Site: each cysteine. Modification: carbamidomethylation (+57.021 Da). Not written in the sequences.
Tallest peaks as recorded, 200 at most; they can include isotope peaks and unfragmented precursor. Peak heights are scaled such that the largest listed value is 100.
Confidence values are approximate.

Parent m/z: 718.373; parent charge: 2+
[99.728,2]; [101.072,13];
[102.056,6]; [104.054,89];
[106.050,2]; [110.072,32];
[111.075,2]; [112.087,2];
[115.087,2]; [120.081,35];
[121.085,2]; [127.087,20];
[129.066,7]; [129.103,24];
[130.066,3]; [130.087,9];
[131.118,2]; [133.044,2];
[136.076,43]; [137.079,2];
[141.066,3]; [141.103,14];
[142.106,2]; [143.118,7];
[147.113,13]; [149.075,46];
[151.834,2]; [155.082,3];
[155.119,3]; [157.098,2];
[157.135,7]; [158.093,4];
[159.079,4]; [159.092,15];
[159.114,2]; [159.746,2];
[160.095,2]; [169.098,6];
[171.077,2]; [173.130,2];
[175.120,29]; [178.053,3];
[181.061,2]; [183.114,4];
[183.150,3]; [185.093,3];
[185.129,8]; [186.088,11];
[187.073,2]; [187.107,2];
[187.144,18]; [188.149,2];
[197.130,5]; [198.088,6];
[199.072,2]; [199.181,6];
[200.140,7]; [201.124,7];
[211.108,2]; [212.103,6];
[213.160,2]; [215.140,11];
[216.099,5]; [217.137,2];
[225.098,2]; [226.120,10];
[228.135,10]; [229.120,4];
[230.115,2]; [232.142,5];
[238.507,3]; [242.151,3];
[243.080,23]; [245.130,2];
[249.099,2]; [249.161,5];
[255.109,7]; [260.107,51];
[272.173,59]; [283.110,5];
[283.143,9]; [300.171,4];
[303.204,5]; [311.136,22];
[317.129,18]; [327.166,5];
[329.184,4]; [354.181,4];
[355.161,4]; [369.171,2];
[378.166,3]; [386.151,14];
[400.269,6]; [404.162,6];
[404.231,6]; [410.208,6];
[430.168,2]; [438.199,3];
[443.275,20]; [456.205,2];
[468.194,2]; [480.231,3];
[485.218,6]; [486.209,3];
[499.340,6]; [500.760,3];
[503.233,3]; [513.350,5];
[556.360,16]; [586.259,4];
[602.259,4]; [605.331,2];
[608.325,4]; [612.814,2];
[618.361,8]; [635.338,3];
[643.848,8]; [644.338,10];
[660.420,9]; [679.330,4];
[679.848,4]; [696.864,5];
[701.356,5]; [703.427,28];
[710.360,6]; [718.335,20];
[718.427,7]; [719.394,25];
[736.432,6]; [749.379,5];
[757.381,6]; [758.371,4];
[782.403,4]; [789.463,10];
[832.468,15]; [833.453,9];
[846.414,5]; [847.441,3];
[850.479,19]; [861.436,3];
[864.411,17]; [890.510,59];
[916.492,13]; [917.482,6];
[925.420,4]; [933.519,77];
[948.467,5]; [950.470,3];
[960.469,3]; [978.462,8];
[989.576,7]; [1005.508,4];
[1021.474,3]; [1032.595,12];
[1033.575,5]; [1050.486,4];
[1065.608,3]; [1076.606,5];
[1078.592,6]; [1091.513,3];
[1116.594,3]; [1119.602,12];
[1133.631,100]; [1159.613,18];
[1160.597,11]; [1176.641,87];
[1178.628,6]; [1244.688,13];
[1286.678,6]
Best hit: MQGSVTEFLK(+43.01)PR (90%)
Mods: carbamylation on K10 | Chemical formula: C62H102N18O19S | Theoretical neutral mass: 1434.7289 Da | Bonds covered: 10 of 11 | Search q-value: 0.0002 | Source protein: DNA-directed RNA polymerase subunit alpha (rpoA, A0A094ZRS5) | Residues: 1-12 | Taxon: Enterobacter cloacae | Neutral mass: 1434.731 Da | Order not fixed by the main ion series: M1-Q2
Peak annotations: 101.072 imm(Q); 102.056 imm(E); 104.054 imm(M); 112.087 imm(R-NH3); 120.081 imm(F); 121.085 imm(F) 13C; 158.093 y1-NH3; 159.114 int(SV-CO); 169.098 int(SV-H2O); 173.130 int(VT-CO); 175.120 y1; 183.114 int(VT-H2O); 186.088 int(QG); 187.107 int(SV); 201.124 int(VT); 243.080 b2-NH3; 260.107 b2; 272.173 y2; 317.129 b3; 378.166 int(TEF); 386.151 b4-H2O; 404.162 b4; 443.275 y3; 485.218 b5-H2O; 486.209 b5-NH3; 503.233 b5; 556.360 y4; 643.848 y11-H2O^2; 644.338 y11-NH3^2; 703.427 y5; 832.468 y6; 916.492 y7-NH3; 933.519 y7; 1032.595 y8; 1159.613 y10-NH3; 1176.641 y10

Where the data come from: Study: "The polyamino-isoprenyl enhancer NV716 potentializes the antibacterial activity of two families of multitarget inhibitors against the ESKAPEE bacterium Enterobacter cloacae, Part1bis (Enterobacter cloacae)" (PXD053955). Organism(s): Enterobacter cloacae. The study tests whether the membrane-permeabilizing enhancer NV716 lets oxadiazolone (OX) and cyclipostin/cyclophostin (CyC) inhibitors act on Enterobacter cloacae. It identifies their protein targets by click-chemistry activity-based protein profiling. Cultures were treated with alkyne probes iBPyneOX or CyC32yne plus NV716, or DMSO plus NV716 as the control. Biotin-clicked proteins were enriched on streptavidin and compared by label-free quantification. Conditions of this sample: strain: ATCC 23355; material: cell lysate; extract: streptavidin enrichment of click-labelled proteins. Digestion: trypsin. Acquired on Q Exactive Plus. Peaks come from MaxQuant's processed lists, in which most multiply charged fragments are given as 1+.